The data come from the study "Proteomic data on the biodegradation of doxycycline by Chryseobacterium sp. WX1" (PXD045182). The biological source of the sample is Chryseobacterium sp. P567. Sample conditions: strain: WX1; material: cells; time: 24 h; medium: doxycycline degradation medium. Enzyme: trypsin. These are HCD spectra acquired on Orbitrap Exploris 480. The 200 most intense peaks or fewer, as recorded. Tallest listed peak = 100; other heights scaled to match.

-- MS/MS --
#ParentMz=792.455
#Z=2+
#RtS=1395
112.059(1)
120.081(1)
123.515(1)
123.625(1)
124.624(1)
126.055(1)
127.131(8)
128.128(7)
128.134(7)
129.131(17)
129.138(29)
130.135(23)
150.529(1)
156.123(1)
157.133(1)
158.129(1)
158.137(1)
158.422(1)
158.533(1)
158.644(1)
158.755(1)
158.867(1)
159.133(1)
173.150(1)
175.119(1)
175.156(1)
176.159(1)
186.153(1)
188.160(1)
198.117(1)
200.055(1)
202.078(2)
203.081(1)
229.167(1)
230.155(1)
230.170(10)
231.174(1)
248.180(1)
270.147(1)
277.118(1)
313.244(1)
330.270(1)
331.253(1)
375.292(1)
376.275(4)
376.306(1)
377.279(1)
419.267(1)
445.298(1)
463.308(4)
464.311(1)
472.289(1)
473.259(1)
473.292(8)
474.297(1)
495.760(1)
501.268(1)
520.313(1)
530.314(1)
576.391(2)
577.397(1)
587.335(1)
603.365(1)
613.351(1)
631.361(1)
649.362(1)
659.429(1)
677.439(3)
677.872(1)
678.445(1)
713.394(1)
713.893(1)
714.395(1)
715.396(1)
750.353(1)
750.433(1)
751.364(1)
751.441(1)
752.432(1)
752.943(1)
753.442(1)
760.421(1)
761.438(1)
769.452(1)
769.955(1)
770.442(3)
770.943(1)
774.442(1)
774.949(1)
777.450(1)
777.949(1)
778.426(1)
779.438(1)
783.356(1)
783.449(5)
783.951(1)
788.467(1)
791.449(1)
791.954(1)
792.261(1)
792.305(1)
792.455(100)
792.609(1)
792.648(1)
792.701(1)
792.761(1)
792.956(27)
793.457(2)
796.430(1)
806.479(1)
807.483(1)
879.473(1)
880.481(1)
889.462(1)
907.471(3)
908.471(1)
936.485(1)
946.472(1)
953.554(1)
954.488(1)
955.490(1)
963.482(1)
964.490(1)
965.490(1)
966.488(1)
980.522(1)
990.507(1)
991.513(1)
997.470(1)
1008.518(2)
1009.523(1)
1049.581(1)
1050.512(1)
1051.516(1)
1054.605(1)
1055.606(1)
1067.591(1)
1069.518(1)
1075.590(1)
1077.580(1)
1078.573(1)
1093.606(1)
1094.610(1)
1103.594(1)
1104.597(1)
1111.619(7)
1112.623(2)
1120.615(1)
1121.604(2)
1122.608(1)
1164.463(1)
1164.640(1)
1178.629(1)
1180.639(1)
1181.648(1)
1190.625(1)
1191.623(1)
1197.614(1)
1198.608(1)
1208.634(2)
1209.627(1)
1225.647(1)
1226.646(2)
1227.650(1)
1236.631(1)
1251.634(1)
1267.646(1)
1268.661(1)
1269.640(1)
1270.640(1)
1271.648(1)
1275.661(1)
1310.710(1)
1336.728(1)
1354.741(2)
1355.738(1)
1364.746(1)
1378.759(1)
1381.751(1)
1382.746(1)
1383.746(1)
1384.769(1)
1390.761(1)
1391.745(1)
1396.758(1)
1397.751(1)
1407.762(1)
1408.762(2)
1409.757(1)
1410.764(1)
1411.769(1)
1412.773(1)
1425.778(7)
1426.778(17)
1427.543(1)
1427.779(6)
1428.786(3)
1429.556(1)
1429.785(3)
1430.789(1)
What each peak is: 120.081 is imm F, 127.131 is reporter ion, 128.128 is reporter ion, 128.134 is reporter ion, 129.131 is reporter ion, 129.138 is reporter ion, 130.135 is reporter ion, 230.170 is intact tag, 231.174 is intact tag M+1, 277.118 is FE internal, 330.270 is a1, 376.275 is y1, 377.279 is y1 M+1, 445.298 is a2, 463.308 is y2, 464.311 is y2 M+1, 473.292 is b2, 474.297 is b2 M+1, 495.760 is b7-18^2+, 530.314 is b3, 576.391 is y3, 577.397 is y3 M+1, 603.365 is a4, 613.351 is b4-18, 631.361 is b4, 659.429 is y4-18, 677.439 is y4, 678.445 is y4 M+1, 750.433 is a5, 751.441 is a5 M+1, 760.421 is b5-18, 778.426 is b5, 783.449 is prec-18^2+, 783.951 is prec-18^2+ M+1, 788.467 is y5-18, 792.455 is prec^2+, 806.479 is y5, 807.483 is y5 M+1, 879.473 is a6, 880.481 is a6 M+1, 889.462 is b6-18, 907.471 is b6, 908.471 is b6 M+1, 953.554 is y6, 980.522 is a7, 990.507 is b7-18, 991.513 is b7-18 M+1, 1008.518 is b7, 1009.523 is b7 M+1, 1054.605 is y7, 1055.606 is y7 M+1, 1093.606 is y8-18, 1094.610 is y8-18 M+1, 1103.594 is b8-18, 1104.597 is b8-18 M+1, 1111.619 is y8, 1112.623 is y8 M+1, 1121.604 is b8, 1122.608 is b8 M+1, 1180.639 is a9, 1181.648 is a9 M+1, 1190.625 is b9-18, 1191.623 is b9-18 M+1, 1208.634 is b9, 1209.627 is b9 M+1, 1226.646 is y9, 1227.650 is y9 M+1
Possible sequences: {"K[+229.1629]DGTFETLSK[+229.1629]": "highly likely"}
PTMs: a TMT 6/10/11-plex tag on K1 and a TMT 6/10/11-plex tag on K10 | Calculated monoisotopic mass: 1582.8972 Da | Explained intensity: 71% | Cleavages seen: 9 of 9 | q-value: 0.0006 | Neutral mass: 1582.895 Da | Residues whose order the peaks leave open: none